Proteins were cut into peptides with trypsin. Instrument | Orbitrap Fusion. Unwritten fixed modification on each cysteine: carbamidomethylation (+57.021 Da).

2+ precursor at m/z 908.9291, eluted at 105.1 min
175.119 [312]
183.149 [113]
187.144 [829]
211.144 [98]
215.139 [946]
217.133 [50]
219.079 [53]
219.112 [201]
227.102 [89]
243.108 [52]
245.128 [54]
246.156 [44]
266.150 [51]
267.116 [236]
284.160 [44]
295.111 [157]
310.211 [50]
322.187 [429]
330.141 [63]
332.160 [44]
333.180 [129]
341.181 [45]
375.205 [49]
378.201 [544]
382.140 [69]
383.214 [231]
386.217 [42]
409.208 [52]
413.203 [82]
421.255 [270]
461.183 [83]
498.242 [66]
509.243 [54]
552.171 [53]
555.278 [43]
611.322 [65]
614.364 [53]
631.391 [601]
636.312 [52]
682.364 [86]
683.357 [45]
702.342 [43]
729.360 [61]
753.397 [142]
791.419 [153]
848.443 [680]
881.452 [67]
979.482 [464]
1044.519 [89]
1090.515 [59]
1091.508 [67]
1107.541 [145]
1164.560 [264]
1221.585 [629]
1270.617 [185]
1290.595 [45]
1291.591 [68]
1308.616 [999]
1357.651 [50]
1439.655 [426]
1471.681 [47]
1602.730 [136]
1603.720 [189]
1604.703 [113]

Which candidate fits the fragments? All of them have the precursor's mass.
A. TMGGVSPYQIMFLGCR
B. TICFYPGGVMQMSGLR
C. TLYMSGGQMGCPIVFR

C, that is, TLYMSGGQMGCPIVFR. Counting the matched b and y ions gives 1 for A, 3 for B and 16 for C.

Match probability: 99%
Fragment annotation: 175.119 y1, 322.187 y2, 421.255 y3, 631.391 y5, 791.419 y6, 848.443 y7, 979.482 y8, 1107.541 y9, 1164.560 y10, 1221.585 y11, 1308.616 y12, 1439.655 y13, 1602.730 y14, 215.139 b2, 378.201 b3, 509.243 b4, 614.364 y5-NH3, 1090.515 y9-NH3, 1290.595 y12-H2O, 1291.591 y12-NH3, 187.144 a2, 183.149 internal PI-CO, 211.144 internal PI, 219.079 internal MS, 243.108 internal GGQ, 267.116 internal YM-CO, 295.111 internal YM, 310.211 internal PIV, 330.141 internal SGGQ, 382.140 internal YMS, 1603.720 y14 M+1
Further peaks fit a co-eluting peptide: FPSVEAAVECYNSPEYQAALDHAR (3+, m/z 908.75): 245.128 b2, 246.156 y2, 332.160 b3, 383.214 y3, 498.242 y4, 611.322 y5, 682.364 y6, 702.342 b7, 753.397 y7, 881.452 y8, 1044.519 y9, 1270.617 y11, 1357.651 y12, 1471.681 y13